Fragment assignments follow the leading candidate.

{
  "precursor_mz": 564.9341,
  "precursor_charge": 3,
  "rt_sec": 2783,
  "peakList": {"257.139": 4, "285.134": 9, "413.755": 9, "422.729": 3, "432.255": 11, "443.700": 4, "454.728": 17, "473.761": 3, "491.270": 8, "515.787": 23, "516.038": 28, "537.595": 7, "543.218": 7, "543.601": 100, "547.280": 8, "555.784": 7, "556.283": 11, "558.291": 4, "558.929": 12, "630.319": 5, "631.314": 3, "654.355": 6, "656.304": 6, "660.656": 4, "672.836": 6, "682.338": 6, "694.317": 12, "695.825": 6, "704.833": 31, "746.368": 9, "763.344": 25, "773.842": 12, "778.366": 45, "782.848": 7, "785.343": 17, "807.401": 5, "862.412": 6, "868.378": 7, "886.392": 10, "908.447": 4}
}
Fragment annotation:
m/z 432.255: y3
m/z 547.280: y4
m/z 694.317: y5
m/z 807.401: y6
m/z 908.447: y7
m/z 454.728: y7(2+)
m/z 704.833: y11(2+)
m/z 778.366: y12(2+)
m/z 285.134: b2
m/z 543.218: b4
m/z 656.304: b5
m/z 785.343: b6
m/z 886.392: b7
m/z 443.700: b7(2+)
m/z 773.842: b12(2+)
m/z 630.319: y5-CH4SO
m/z 422.729: y7-CH4SO(2+)
m/z 672.836: y11-CH4SO(2+)
m/z 695.825: y11-H2O(2+)
m/z 746.368: y12-CH4SO(2+)
m/z 868.378: b7-H2O
m/z 257.139: a2
m/z 543.601: prec-CH4SO(3+)
m/z 558.929: prec-H2O(3+)
Suggested sequence: HFEELETIM(ox)DREK
Certainty: firm, 99%
Could also be: -
PTMs: oxidation on M9
Protein: SWI/SNF complex subunit SMARCC1 (Smarcc1, P97496)
Residues: 912-924
Taxon: Mus musculus

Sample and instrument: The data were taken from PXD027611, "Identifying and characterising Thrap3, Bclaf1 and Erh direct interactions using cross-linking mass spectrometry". The biological material was derived from Mus musculus. Sample conditions: strain: mouse embryonic stem cells; material: nuclear extract; treatment: DSSO cross-linking; extract: anti-ARID1A immunoprecipitation, high-pH reversed-phase fractionated. The proteins were cleaved with trypsin. The measurements used Orbitrap Fusion Lumos as the mass spectrometer and CID for fragmentation.